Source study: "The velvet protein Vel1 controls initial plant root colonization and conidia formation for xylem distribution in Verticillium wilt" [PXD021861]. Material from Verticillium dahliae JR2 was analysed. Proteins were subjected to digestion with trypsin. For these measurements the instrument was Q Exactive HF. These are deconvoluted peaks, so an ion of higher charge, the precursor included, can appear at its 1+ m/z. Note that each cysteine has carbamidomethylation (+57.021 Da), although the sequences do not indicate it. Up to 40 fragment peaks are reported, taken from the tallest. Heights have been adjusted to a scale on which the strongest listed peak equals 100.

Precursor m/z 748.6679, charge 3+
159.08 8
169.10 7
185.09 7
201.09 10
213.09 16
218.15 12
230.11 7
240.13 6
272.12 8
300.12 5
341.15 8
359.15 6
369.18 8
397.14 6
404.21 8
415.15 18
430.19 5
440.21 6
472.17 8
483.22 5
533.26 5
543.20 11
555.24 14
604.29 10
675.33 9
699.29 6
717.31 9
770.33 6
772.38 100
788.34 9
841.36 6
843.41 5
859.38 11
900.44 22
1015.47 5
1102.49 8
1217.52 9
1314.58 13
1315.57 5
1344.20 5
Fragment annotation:
- y8, 772.38
- y10, 900.44
- internal PDSD, 415.15
- internal PD, 213.09
- internal PAAEAD, 555.24
- y14, 1314.58
- y2, 218.15
- b10, 859.38
- internal PDSDGA, 543.20
- internal AE, 201.09
- y6, 604.29
- y13, 1217.52
- b8, 717.31
- y7, 675.33
- b9, 788.34
- y12, 1102.49
- internal PAAE, 369.18
- b2, 159.08
- internal AAE, 272.12
- internal PDSDG, 472.17
- b4-H2O, 341.15
- y4, 404.21
- internal AP, 169.10
- b3, 230.11
- internal PD-CO, 185.09
- b4, 359.15
- b9-H2O, 770.33
- b8-H2O, 699.29
- internal PAAEA, 440.21
- b10-H2O, 841.36
- internal AAP, 240.13
- internal PDS, 300.12
- y5, 533.26
- y9, 843.41
- y11, 1015.47
Possible identities: {"SAAESAEAAAAPDSDGAPAAEADAK": 0.99}
Modified residues: none
Molecular formula: C90H142N26O41
Mass error: -0.3 ppm
Explained intensity: 94%
Bond coverage: 18 of 24
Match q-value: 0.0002